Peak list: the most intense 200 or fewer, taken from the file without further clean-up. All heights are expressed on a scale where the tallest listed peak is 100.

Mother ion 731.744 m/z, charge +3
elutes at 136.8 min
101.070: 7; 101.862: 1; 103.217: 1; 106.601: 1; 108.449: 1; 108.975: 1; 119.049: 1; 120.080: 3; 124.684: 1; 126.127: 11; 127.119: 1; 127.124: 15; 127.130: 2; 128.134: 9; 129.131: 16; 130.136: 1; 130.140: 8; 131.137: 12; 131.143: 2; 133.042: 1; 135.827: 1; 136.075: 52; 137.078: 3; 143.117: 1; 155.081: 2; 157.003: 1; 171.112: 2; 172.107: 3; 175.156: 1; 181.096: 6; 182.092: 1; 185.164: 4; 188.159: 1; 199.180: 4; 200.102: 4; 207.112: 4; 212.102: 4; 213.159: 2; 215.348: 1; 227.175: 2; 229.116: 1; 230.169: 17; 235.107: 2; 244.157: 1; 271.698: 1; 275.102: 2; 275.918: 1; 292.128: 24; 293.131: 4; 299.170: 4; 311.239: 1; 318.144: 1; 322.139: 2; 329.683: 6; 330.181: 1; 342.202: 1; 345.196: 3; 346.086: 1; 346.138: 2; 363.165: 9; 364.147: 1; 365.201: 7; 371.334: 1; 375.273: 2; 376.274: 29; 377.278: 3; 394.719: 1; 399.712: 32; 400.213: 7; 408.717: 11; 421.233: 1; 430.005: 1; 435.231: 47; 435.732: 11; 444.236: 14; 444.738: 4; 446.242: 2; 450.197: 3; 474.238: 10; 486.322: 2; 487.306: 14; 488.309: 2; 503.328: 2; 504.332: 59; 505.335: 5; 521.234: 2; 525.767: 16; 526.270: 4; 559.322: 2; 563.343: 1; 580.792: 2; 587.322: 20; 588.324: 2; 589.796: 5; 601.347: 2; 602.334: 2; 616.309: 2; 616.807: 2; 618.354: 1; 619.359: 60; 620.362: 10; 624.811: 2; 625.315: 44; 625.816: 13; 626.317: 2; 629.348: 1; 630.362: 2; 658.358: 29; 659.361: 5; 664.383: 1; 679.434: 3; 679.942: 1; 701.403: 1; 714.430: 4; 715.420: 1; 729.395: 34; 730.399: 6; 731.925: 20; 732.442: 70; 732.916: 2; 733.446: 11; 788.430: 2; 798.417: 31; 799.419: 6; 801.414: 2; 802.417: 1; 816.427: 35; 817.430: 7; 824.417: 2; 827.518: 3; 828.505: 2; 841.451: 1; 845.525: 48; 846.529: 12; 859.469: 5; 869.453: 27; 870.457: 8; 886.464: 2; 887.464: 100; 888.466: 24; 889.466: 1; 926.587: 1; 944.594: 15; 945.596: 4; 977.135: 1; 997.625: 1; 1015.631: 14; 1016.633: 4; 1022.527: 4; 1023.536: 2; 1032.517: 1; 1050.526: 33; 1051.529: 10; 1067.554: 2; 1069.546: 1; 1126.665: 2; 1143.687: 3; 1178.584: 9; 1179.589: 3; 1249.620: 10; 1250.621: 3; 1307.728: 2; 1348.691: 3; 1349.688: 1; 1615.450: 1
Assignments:
| m/z | ion |
|---|---|
| 376.27 | y1 |
| 504.33 | y2 |
| 619.36 | y3 |
| 845.53 | y5 |
| 944.59 | y6 |
| 1015.63 | y7 |
| 1143.69 | y8 |
| 345.20 | b1 |
| 474.24 | b2 |
| 587.32 | b3 |
| 658.36 | b4 |
| 729.40 | b5 |
| 816.43 | b6 |
| 887.46 | b7 |
| 1050.53 | b8 |
| 1178.58 | b9 |
| 1249.62 | b10 |
| 1348.69 | b11 |
| 486.32 | y2-H2O |
| 487.31 | y2-NH3 |
| 244.16 | y2-NH3 2+ |
| 601.35 | y3-H2O |
| 602.33 | y3-NH3 |
| 714.43 | y4-H2O |
| 715.42 | y4-NH3 |
| 827.52 | y5-H2O |
| 828.51 | y5-NH3 |
| 926.59 | y6-H2O |
| 997.63 | y7-H2O |
| 1126.67 | y8-NH3 |
| 563.34 | y8-H2O 2+ |
| 798.42 | b6-H2O |
| 869.45 | b7-H2O |
| 1032.52 | b8-H2O |
| 446.24 | a2 |
| 559.32 | a3 |
| 630.36 | a4 |
| 701.40 | a5 |
| 788.43 | a6 |
| 859.47 | a7 |
| 1022.53 | a8 |
| 143.12 | int(AV-CO) |
| 171.11 | int(AV) |
| 172.11 | int(QA-CO) |
| 185.16 | int(VI-CO) |
| 199.18 | int(IL-CO) |
| 200.10 | int(QA) |
| 207.11 | int(AY-CO) |
| 213.16 | int(VI) |
| 227.18 | int(IL) |
| 229.12 | int(LD) |
| 235.11 | int(AY) |
| 292.13 | int(YQ) |
| 299.17 | int(QAV) |
| 322.14 | int(SAY) |
| 342.20 | int(ILD) |
| 363.17 | int(AYQ) |
| 450.20 | int(SAYQ) |
| 101.07 | imm(Q) |
| 136.08 | imm(Y) |
| 230.17 | intact tag |
| 126.13 | reporter ion |
| 127.12 | reporter ion |
| 127.12 | reporter ion |
| 127.13 | reporter ion |
| 128.13 | reporter ion |
| 129.13 | reporter ion |
| 130.14 | reporter ion |
| 130.14 | reporter ion |
| 131.14 | reporter ion |
| 131.14 | reporter ion |
| 137.08 | imm(Y) isotope |
| 293.13 | int(YQ) isotope |
| 377.28 | y1 isotope |
| 488.31 | y2-NH3 isotope |
| 505.34 | y2 isotope |
| 588.32 | b3 isotope |
| 620.36 | y3 isotope |
| 659.36 | b4 isotope |
| 730.40 | b5 isotope |
| 799.42 | b6-H2O isotope |
| 817.43 | b6 isotope |
| 846.53 | y5 isotope |
| 870.46 | b7-H2O isotope |
| 888.47 | b7 isotope |
| 889.47 | b7 2nd isotope |
| 945.60 | y6 isotope |
| 1016.63 | y7 isotope |
| 1023.54 | a8 isotope |
| 1051.53 | b8 isotope |
| 1179.59 | b9 isotope |
| 1250.62 | b10 isotope |
| 1349.69 | b11 isotope |
Potential peptides:
* (+229.16)-DEIAASAYQAVILDQK(+229.16) (0.99)
Modified residues: a TMT 6/10/11-plex tag on the N-terminus and a TMT 6/10/11-plex tag on K16; Theoretical neutral mass: 2192.2094 Da; Share of listed intensity explained: 71%; Bond coverage: 14 of 15; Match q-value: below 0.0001; Taxon: Felis catus; Observed mass: 2192.210 Da

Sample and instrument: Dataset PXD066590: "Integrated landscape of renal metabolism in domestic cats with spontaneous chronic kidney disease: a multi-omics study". Origin (species): Felis catus. Sample conditions: material: kidney cortex. The protein sample was treated with trypsin for digestion. Analysis was carried out on Orbitrap Fusion Lumos.